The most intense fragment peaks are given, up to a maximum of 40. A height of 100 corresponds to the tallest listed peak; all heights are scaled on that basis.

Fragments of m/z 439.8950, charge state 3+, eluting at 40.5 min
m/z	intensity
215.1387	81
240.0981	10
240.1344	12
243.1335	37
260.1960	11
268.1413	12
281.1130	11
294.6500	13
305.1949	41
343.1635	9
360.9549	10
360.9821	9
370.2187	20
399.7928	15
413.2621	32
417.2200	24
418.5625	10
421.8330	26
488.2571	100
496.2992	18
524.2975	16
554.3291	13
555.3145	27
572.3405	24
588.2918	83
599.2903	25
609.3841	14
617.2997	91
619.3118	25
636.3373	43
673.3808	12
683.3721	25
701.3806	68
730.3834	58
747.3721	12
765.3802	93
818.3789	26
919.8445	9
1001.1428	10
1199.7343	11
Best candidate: RAAAAM[Oxidation]IEANQR (probable, 90%)
Elemental formula: C52H92N20O18S | Mass error: +0.9 ppm | Share of listed intensity explained: 54% | From protein: Lipoprotein, putative (CT0711, Q8KEH8) | Residues: 243-254 | Protein's organism: Chlorobaculum tepidum | Observed mass: 1316.663 Da
Matched peaks:
  215.1387 int IE-CO
  243.1335 int IE
  294.6500 b6^2+
  370.2187 b4
  417.2200 y3
  418.5625 precursor-CH4SO^3+
  488.2571 y4
  524.2975 b6-CH4SO
  588.2918 b6
  599.2903 y5-H2O
  617.2997 y5
  673.3808 a7
  701.3806 b7
  730.3834 y6

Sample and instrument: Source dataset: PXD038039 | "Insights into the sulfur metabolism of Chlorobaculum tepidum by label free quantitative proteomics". The material is from Chlorobaculum tepidum TLS. Sample details: material: whole cell lysate; time: 40 hours post incubation. Proteolytic enzyme: trypsin. For these spectra the fragmentation method was HCD.